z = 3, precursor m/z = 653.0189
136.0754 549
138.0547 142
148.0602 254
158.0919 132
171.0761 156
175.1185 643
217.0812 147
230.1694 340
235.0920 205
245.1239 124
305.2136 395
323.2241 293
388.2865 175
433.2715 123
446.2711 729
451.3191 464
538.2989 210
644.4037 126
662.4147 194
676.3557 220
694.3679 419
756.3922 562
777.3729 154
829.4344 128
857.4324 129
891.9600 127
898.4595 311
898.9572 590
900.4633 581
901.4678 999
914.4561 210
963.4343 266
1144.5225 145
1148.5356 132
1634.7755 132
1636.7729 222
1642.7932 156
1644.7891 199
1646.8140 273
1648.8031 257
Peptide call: (+304.21)-QK(+304.21)EGESEDLASR, 0.90
Mods: a TMTpro tag on the N-terminus and a TMTpro tag on K2
Molecular formula: C69[13C]14H139N19[15N]4O30
Theoretical neutral mass: 1956.0409 Da
Cleavages seen: 5 of 11
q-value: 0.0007
Protein: Golgin subfamily A member 2 (GOLGA2, Q08379)
Location: 246-257
Assignments: {"y1": 175.1185, "y4": 446.2711, "y7": 777.3729, "y9": 963.4343, "b1": 433.2715, "b8²⁺": 756.3922, "y1-NH3": 158.0919, "y2-NH3": 245.1239, "whole tag": 305.2136}

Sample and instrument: The sample is from Homo sapiens. The enzyme used for digestion was trypsin. Fragmentation: HCD; instrument: Orbitrap Exploris 480.